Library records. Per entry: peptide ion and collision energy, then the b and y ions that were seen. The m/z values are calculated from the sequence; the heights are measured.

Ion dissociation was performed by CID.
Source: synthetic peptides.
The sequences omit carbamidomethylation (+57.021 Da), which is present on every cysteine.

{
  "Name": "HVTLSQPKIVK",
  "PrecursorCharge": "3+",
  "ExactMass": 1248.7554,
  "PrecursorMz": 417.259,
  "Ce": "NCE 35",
  "data": [[147.113,10,"y1"],[180.136,1,"y3^2"],[226.137,9,"b4^2"],[237.135,51,"b2"],[244.184,1,"y4^2"],[246.181,6,"y2"],[269.653,9,"b5^2"],[292.710,25,"y5^2"],[333.682,1,"b6^2"],[338.182,9,"b3"],[356.739,1,"y6^2"],[359.265,8,"y3"],[400.255,19,"y7^2"],[446.256,2,"b8^2"],[451.266,23,"b4"],[456.797,10,"y8^2"],[487.360,8,"y4"],[502.798,29,"b9^2"],[507.321,100,"y9^2"],[538.298,37,"b5"],[552.332,28,"b10^2"],[556.856,40,"y10^2"],[584.413,83,"y5"],[666.357,24,"b6"],[712.472,3,"y6"],[763.410,1,"b7"],[799.504,17,"y7"],[891.505,3,"b8"],[912.588,2,"y8"],[1004.589,1,"b9"],[1013.635,1,"y9"]]
}

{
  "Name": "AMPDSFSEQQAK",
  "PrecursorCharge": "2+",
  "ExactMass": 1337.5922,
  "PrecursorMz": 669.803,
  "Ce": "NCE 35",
  "data": [[203.085,1,"b2"],[218.150,1,"y2"],[300.138,1,"b3"],[345.674,1,"y6^2"],[346.208,1,"y3"],[415.165,1,"b4"],[419.209,1,"y7^2"],[462.725,1,"y8^2"],[474.267,1,"y4"],[502.197,1,"b5"],[520.238,1,"y9^2"],[568.765,100,"y10^2"],[603.310,1,"y5"],[634.285,1,"y11^2"],[649.265,1,"b6"],[690.342,3,"y6"],[736.297,1,"b7"],[837.410,1,"y7"],[865.340,1,"b8"],[924.442,2,"y8"],[993.398,1,"b9"],[1039.469,1,"y9"],[1121.457,1,"b10"],[1136.522,7,"y10"],[1192.494,1,"b11"]]
}

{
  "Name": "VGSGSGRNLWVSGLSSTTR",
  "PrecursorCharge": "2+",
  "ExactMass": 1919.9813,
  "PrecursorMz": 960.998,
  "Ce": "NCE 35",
  "data": [[276.167,3,"y2"],[301.151,1,"b4"],[377.214,4,"y3"],[388.183,2,"b5"],[445.204,2,"b6"],[454.246,3,"y9^2"],[464.246,13,"y4"],[547.285,2,"y10^2"],[551.278,23,"y5"],[557.294,4,"b11^2"],[601.305,28,"b7"],[603.828,2,"y11^2"],[629.320,6,"b13^2"],[664.362,7,"y6"],[685.862,4,"b14^2"],[715.348,27,"b8"],[721.384,38,"y7"],[729.378,6,"b15^2"],[738.900,7,"y13^2"],[767.410,16,"y14^2"],[808.416,100,"y8"],[823.418,5,"b17^2"],[828.432,30,"b9"],[839.437,21,"y16^2"],[873.942,8,"b18^2"],[907.484,88,"y9"],[911.464,6,"y18^2"],[1014.512,38,"b10"],[1093.564,88,"y10"],[1113.580,56,"b11"],[1200.612,24,"b12"],[1206.648,42,"y11"],[1257.633,8,"b13"],[1320.691,55,"y12"],[1370.718,34,"b14"],[1457.750,17,"b15"],[1476.792,1,"y13"],[1533.813,1,"y14"],[1544.782,6,"b16"],[1620.845,1,"y15"],[1645.829,5,"b17"],[1677.867,1,"y16"],[1746.877,14,"b18"],[1764.899,12,"y17"]]
}